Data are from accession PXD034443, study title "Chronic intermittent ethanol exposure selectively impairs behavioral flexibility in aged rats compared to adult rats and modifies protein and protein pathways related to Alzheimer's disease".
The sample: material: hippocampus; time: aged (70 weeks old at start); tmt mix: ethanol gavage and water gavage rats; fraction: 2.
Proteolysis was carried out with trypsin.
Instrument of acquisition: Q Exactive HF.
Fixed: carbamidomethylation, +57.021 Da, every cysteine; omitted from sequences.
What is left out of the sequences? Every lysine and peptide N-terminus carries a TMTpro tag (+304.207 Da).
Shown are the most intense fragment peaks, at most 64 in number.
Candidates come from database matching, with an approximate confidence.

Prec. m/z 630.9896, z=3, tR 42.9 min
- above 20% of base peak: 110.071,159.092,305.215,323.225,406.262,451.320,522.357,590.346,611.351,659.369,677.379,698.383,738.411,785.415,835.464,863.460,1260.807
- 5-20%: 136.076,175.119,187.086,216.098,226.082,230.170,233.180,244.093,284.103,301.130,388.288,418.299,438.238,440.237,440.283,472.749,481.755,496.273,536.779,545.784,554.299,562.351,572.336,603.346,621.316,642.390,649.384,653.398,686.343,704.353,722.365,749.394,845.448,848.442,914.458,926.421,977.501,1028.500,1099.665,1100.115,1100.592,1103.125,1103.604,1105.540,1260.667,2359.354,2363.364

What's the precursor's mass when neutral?
With 1.00728 as the proton mass, (m/z − 1.00728) × 3 = 1889.947 Da.

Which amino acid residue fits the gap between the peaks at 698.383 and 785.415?
The spacing of 87.032 matches serine (S), whose residue mass is 87.032.

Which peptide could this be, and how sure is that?
1) TPSSWNESSCK	near certain

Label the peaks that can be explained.
451.320 → y1
611.351 → y2
698.383 → y3
785.415 → y4
914.458 → y5
1028.500 → y6
406.262 → b1
590.346 → b3
677.379 → b4
863.460 → b5
977.501 → b6
572.336 → b3-18
659.369 → b4-18
845.448 → b5-18
562.351 → a3
649.384 → a4
835.464 → a5
216.098 → int NE-28
226.082 → int NE-18
244.093 → int NE
301.130 → int WN
159.092 → imm W
305.215 → whole tag

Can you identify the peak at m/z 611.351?
The identity of the m/z 611.351 peak is y2: the last 2 residues (CK), charge 1+.

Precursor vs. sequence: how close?
Since the calculated m/z is 630.9886, the error works out to +1.6 ppm.

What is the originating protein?
Trinucleotide repeat containing adaptor 6B (Tnrc6b, A0A0G2K6R0), residues 754 to 764 (shared; other genes: 1).